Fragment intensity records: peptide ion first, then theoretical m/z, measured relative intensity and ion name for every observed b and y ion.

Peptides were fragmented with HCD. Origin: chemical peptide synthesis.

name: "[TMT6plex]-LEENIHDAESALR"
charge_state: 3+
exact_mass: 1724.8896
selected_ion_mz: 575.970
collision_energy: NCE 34
peak_list:
  175.119: 15  # y1
  288.203: 1  # y2
  343.254: 6  # b1
  359.240: 2  # y3
  446.272: 15  # y4
  449.723: 41  # y8(2+)
  472.297: 11  # b2
  483.266: 12  # b6(2+)
  506.265: 3  # y9(2+)
  540.780: 28  # b7(2+)
  563.286: 1  # y10(2+)
  575.315: 13  # y5
  576.298: 100  # b8(2+)
  601.339: 20  # b3
  627.807: 1  # y11(2+)
  640.820: 7  # b9(2+)
  646.352: 38  # y6
  684.336: 4  # b10(2+)
  692.329: 1  # y12(2+)
  715.382: 69  # b4
  719.854: 2  # b11(2+)
  761.379: 63  # y7
  828.466: 36  # b5
  898.438: 20  # y8
  1011.522: 1  # y9

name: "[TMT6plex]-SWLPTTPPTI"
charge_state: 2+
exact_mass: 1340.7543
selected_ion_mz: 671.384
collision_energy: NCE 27
peak_list:
  233.150: 1  # y2
  330.202: 6  # y3
  427.255: 100  # y4
  503.282: 2  # b2
  528.303: 4  # y5
  616.366: 20  # b3
  726.403: 2  # y7
  814.466: 9  # b5
  915.514: 61  # b6

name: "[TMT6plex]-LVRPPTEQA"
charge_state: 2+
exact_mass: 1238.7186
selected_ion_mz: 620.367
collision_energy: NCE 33
peak_list:
  218.114: 17  # y2
  343.254: 32  # b1
  347.156: 3  # y3
  348.242: 2  # b4(2+)
  442.323: 16  # b2
  447.292: 9  # b6(2+)
  511.813: 100  # b7(2+)
  545.257: 2  # y5
  575.843: 69  # b8(2+)
  598.424: 11  # b3
  642.309: 54  # y6
  798.410: 10  # y7
  893.577: 3  # b6
  897.479: 23  # y8
  1022.620: 5  # b7

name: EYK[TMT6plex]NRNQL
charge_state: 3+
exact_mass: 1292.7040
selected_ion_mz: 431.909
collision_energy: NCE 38
peak_list:
  132.102: 47  # y1
  460.761: 57  # b5(2+)
  501.306: 100  # y6(2+)
  517.783: 100  # b6(2+)
  581.812: 13  # b7(2+)
  582.838: 27  # y7(2+)
  644.347: 50  # y5
  764.414: 10  # b4

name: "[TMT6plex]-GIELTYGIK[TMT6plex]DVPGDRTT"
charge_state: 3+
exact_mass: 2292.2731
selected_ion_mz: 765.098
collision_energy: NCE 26
peak_list:
  377.214: 26  # y3
  400.276: 3  # b2
  529.318: 4  # b3
  609.338: 4  # y9(2+)
  642.402: 2  # b4
  646.315: 11  # y6
  694.391: 4  # y11(2+)
  717.442: 8  # b9(2+)
  743.450: 2  # b5
  745.384: 42  # y7
  774.956: 100  # b10(2+)
  824.490: 28  # b11(2+)
  826.446: 1  # y13(2+)
  860.411: 2  # y8
  882.988: 5  # y14(2+)
  906.513: 1  # b6
  947.510: 3  # y15(2+)
  959.040: 23  # b14(2+)

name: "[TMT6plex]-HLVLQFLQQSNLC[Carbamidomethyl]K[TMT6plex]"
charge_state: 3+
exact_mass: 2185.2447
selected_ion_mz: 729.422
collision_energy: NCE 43
peak_list:
  240.660: 5  # b2(2+)
  268.657: 2  # y2(2+)
  290.194: 21  # b3(2+)
  346.736: 22  # b4(2+)
  367.229: 52  # b1
  376.276: 44  # y1
  410.766: 53  # b5(2+)
  480.313: 76  # b2
  484.300: 19  # b6(2+)
  536.306: 62  # y2
  579.382: 100  # b3
  649.390: 22  # y3
  692.466: 64  # b4
  763.433: 18  # y4
  820.524: 53  # b5
  850.465: 28  # y5
  967.593: 17  # b6
  978.524: 9  # y6
  1080.677: 5  # b7
  1106.583: 5  # y7
  1208.735: 2  # b8

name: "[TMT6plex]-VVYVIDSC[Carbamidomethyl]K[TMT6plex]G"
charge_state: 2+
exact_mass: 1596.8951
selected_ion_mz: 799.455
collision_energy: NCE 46
peak_list:
  329.239: 100  # b1
  428.307: 73  # b2
  433.297: 12  # y2
  591.370: 49  # b3
  593.328: 8  # y3
  680.360: 17  # y4
  690.439: 12  # b4
  795.387: 7  # y5
  803.523: 2  # b5
  908.471: 4  # y6
  918.550: 4  # b6
  1007.539: 2  # y7
  1170.603: 2  # y8

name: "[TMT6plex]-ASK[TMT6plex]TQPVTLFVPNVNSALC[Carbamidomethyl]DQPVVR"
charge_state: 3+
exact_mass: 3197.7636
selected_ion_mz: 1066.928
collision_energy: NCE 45
peak_list:
  175.119: 18  # y1
  274.187: 2  # y2
  301.207: 6  # b1
  373.256: 5  # y3
  388.239: 5  # b2
  423.776: 12  # b4(2+)
  470.309: 13  # y4
  487.805: 100  # b5(2+)
  536.332: 18  # b6(2+)
  585.866: 51  # b7(2+)
  598.367: 40  # y5
  636.390: 46  # b8(2+)
  692.932: 11  # b9(2+)
  713.394: 4  # y6
  745.497: 8  # b3
  766.466: 2  # b10(2+)
  846.545: 8  # b4
  873.425: 5  # y7
  974.604: 24  # b5
  986.509: 5  # y8
  1057.546: 6  # y9
  1071.656: 3  # b6
  1144.578: 5  # y10
  1170.725: 4  # b7
  1258.621: 7  # y11
  1271.772: 5  # b8
  1357.689: 2  # y12
  1384.856: 2  # b9
  1471.732: 1  # y13
  1531.925: 1  # b10
  1568.785: 9  # y14

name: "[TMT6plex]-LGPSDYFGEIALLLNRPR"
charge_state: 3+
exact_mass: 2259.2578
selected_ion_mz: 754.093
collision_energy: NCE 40
peak_list:
  175.119: 11  # y1
  214.640: 2  # y3(2+)
  272.172: 24  # y2
  328.204: 3  # y5(2+)
  343.254: 28  # b1
  384.746: 5  # y6(2+)
  400.276: 20  # b2
  428.273: 4  # y3
  441.288: 3  # y7(2+)
  476.806: 7  # y8(2+)
  533.348: 11  # y9(2+)
  542.316: 7  # y4
  584.361: 6  # b4
  626.380: 4  # y11(2+)
  655.400: 13  # y5
  699.387: 100  # b5
  699.914: 4  # y12(2+)
  768.484: 13  # y6
  781.446: 25  # y13(2+)
  862.451: 62  # b6
  881.568: 12  # y7
  931.002: 5  # y16(2+)
  952.605: 21  # y8
  959.513: 20  # y17(2+)
  1009.519: 16  # b7
  1043.580: 8  # b17(2+)
  1065.689: 7  # y9
  1066.541: 23  # b8
  1195.583: 47  # b9
  1251.753: 10  # y11
  1308.667: 4  # b10
  1379.704: 5  # b11
  1398.822: 5  # y12

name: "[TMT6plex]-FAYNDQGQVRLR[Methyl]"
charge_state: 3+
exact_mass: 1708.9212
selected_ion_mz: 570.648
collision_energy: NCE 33
peak_list:
  189.135: 13  # y1
  302.219: 5  # y2
  371.738: 2  # y6(2+)
  377.239: 6  # b1
  435.767: 100  # y7(2+)
  448.276: 13  # b2
  493.281: 1  # y8(2+)
  550.302: 2  # y9(2+)
  611.339: 10  # b3
  631.834: 3  # y10(2+)
  667.352: 8  # y11(2+)
  704.862: 9  # b10(2+)
  742.468: 1  # y6
  761.404: 6  # b11(2+)
  840.409: 43  # b5